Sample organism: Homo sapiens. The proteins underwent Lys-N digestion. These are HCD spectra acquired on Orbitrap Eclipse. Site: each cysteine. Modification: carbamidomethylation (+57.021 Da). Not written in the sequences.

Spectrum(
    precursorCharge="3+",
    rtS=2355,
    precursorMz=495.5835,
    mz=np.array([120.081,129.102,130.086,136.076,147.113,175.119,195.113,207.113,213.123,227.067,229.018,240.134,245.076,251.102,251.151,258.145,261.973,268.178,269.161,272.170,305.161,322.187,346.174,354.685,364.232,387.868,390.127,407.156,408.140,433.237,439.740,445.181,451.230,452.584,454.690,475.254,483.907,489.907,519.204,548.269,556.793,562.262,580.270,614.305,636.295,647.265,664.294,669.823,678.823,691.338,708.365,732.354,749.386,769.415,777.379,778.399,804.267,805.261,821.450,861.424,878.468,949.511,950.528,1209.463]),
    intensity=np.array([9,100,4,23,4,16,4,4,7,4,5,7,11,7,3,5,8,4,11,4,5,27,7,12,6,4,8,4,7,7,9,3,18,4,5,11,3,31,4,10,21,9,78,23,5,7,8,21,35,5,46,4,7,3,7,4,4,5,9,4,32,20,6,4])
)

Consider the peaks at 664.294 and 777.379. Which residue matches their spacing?
The interval measures 113.085 and matches leucine or isoleucine (L/I), residue mass 113.084.

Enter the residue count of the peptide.
Length: 12 residues.

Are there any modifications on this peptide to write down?
Nope.

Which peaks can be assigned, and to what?
- 175.12: y1 +R
- 322.19: y2 +F
- 451.23: y3 +E
- 580.27: y4 +E
- 708.37: y5 +K
- 354.69: y5 2+
- 821.45: y6 +L
- 878.47: y7 +G
- 439.74: y7 2+
- 949.51: y8 +A
- 475.25: y8 2+
- 556.79: y9 2+ +Y
- 614.31: y10 2+ +D
- 678.82: y11 2+ +E
- 258.15: b2 +KE
- 664.29: b6
- 777.38: b7 +L
- 305.16: y2-NH3
- 562.26: y4-H2O
- 691.34: y5-NH3
- 346.17: y5-NH3 2+
- 548.27: y9-NH3 2+
- 669.82: y11-H2O 2+
- 240.13: b2-H2O
- 519.20: b4-NH3
- 647.27: b6-NH3
- 636.30: a6
- 749.39: a7
- 489.91: parent-NH3 3+
- 227.07: int ED-H2O
- 245.08: int ED
- 390.13: int EDY-H2O
- 407.16: int DYAG
- 408.14: int EDY
- 120.08: immonium F
- 136.08: immonium Y

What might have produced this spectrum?
- KEDYAGLKEEFR (confidence 99%)

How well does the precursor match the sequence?
-1.4 ppm, based on a calculated m/z of 495.5842.

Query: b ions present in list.
b2, b6 and b7.

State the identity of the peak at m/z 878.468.
You are looking at y7 at m/z 878.468, which corresponds to the last 7 residues (GLKEEFR), charge 1+.